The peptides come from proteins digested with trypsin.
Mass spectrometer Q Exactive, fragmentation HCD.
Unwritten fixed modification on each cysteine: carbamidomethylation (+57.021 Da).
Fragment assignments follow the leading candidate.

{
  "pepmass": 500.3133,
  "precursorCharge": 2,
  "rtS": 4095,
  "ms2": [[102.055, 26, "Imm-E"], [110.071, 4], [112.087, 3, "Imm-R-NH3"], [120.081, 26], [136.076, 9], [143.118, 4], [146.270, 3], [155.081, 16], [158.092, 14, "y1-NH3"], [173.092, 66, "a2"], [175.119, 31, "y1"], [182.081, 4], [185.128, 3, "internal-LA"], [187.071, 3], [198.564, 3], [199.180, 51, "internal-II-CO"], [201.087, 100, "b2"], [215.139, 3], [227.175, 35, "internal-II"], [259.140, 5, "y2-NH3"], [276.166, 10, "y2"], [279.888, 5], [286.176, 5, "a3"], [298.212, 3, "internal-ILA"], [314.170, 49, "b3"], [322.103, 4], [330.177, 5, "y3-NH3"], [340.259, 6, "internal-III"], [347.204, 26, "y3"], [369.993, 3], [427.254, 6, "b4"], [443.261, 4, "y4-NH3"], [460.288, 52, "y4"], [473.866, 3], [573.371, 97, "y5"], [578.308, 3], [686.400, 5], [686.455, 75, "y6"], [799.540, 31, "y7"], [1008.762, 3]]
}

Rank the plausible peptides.
AEIIILATR
Assignment confidence: very strong, 99%
Other possibilities: n/a

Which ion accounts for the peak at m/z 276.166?
m/z 276.166 is due to y2, that is, the last 2 residues (TR), charge 1+.

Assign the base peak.
The ion b2 accounts for m/z 201.087: the first 2 residues (AE), charge 1+.